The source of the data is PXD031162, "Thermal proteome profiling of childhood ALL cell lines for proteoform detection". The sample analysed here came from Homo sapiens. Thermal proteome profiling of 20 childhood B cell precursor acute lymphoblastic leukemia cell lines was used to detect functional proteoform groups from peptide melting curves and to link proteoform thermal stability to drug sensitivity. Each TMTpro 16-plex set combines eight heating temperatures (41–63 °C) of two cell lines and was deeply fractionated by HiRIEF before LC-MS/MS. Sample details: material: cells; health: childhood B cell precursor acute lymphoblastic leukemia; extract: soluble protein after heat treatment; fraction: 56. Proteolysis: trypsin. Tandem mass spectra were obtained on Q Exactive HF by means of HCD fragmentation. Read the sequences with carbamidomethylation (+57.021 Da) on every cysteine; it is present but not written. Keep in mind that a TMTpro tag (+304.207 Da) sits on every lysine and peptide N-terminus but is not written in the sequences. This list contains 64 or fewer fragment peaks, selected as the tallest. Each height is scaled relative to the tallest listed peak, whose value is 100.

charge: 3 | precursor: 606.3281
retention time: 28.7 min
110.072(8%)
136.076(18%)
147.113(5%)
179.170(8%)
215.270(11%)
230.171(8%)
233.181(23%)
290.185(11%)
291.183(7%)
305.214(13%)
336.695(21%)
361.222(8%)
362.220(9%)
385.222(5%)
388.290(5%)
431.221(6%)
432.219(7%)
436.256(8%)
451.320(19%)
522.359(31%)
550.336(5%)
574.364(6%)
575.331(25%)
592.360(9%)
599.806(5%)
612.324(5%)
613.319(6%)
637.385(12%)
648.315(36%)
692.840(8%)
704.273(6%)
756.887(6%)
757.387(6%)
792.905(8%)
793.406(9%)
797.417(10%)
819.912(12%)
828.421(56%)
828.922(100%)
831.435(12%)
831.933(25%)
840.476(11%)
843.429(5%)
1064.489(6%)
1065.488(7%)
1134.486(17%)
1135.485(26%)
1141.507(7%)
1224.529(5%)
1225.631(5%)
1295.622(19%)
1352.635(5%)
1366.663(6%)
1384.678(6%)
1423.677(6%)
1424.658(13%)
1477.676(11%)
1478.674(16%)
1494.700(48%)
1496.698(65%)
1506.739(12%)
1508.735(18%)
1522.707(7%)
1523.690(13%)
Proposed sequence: MRPPAYCDAK
Certainty: high
Not ruled out: n/a
PTMs: only the fixed ones | Theoretical neutral mass: 1815.9621 Da | Share of listed intensity explained: 28% | Backbone bonds with an ion: 6 of 9 | Protein match: Annexin A6 (ANXA6, P08133) | Position in protein: 90-99 | Taxon: Homo sapiens | Precursor neutral mass: 1815.962 Da | Termini: one end was not made by the enzyme
Assigned peaks:
648.32: b8^2
522.36: y2
575.33: b2-NH3
336.70: b3-NH3^2
1295.62: b8
451.32: y1
136.08: imm Y
305.21: whole tag
637.39: y3
840.48: b5-NH3
797.42: y4
592.36: b2
436.26: b1
1366.66: b9
613.32: y8^2
704.27: int. PPAYCD
1225.63: y8
385.22: b4-NH3^2